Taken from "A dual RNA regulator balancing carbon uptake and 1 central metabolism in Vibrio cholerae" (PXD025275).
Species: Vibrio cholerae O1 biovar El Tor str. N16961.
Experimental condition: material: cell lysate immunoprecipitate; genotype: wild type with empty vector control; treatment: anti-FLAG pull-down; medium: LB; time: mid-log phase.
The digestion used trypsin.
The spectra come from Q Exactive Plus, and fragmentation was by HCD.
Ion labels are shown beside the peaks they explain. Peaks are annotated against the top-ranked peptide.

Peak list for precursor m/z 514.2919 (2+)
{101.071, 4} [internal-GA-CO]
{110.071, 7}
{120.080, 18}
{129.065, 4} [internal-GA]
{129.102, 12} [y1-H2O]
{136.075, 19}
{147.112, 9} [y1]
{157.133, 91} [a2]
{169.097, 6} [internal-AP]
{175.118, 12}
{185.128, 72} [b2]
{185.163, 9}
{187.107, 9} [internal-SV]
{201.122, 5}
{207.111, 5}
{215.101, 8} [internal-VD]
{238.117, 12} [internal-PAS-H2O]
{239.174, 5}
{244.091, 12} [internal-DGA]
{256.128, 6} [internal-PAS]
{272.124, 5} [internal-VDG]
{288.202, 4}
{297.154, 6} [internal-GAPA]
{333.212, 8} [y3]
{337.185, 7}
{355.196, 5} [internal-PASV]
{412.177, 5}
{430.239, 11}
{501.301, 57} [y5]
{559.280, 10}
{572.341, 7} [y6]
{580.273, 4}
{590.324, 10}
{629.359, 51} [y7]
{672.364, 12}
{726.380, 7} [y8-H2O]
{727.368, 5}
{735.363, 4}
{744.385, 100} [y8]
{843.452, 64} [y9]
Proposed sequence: ALVDGAPASVK 0.99
Modified residues: none
Formula: C45H78N12O15
Error: -1.7 ppm
Explained intensity: 78%
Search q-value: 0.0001
From protein: Large ribosomal subunit protein bL12 (rplL, Q9KV31)
Residues: 86-96
Measured neutral mass: 1026.569 Da
Order not shown by the fragments: A1-L2, P7-A8, S9-V10